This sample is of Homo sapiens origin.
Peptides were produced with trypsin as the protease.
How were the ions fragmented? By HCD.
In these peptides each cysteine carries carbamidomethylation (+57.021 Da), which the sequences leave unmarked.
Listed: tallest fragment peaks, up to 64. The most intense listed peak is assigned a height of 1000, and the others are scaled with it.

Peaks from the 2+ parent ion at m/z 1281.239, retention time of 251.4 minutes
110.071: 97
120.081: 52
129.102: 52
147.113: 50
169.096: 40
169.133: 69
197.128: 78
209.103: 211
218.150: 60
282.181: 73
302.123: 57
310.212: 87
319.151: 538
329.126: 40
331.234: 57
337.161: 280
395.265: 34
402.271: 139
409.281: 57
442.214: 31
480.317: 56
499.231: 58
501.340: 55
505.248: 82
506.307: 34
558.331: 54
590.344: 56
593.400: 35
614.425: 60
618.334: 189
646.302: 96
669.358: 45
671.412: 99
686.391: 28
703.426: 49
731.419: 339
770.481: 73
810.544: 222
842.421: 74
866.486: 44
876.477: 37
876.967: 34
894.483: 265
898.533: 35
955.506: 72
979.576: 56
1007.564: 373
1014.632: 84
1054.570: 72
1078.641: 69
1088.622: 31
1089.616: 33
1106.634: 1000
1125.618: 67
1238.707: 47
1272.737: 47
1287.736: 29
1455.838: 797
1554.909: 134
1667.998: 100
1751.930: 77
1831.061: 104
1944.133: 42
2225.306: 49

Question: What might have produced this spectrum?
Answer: HAQPALLYLVPACIGFPVLVALAK
Estimated probability: 0.99
Lower-ranked matches: none close

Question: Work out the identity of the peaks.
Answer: [(110.07, "Imm-H"), (120.08, "Imm-F"), (129.10, "y1-H2O"), (147.11, "y1"), (169.10, "int PA"), (169.13, "int VP-CO"), (197.13, "int VP"), (209.10, "b2"), (218.15, "y2"), (282.18, "int PAL"), (310.21, "int LVP"), (319.15, "b3-H2O"), (329.13, "int PAC"), (331.23, "y3"), (337.16, "b3"), (395.27, "int PALL"), (402.27, "y4"), (409.28, "int PVLV"), (442.21, "int PACI"), (480.32, "int PVLVA"), (499.23, "int PACIG"), (501.34, "y5"), (505.25, "b5"), (558.33, "int PALLY"), (590.34, "a6"), (593.40, "int PVLVAL"), (614.43, "y6"), (618.33, "b6"), (646.30, "int PACIGF"), (671.41, "int PALLYL"), (703.43, "a7"), (731.42, "b7"), (810.54, "y8"), (866.49, "a8"), (876.48, "b16++"), (894.48, "b8"), (979.58, "a9"), (1007.56, "b9"), (1014.63, "y10"), (1078.64, "a10"), (1088.62, "b10-H2O"), (1089.62, "b10-NH3"), (1106.63, "b10"), (1287.74, "y12"), (1455.84, "y14"), (1554.91, "y15"), (1668.00, "y16"), (1751.93, "b16"), (1831.06, "y17"), (1944.13, "y18"), (2225.31, "y21")]

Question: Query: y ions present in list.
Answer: y1, y2, y3, y4, y5, y6, y8, y10, y12, y14, y15, y16, y17, y18 and y21.

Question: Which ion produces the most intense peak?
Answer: m/z 1106.634 is b10: the first 10 residues (HAQPALLYLV), charge 1+.

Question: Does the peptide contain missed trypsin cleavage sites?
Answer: Zero missed sites.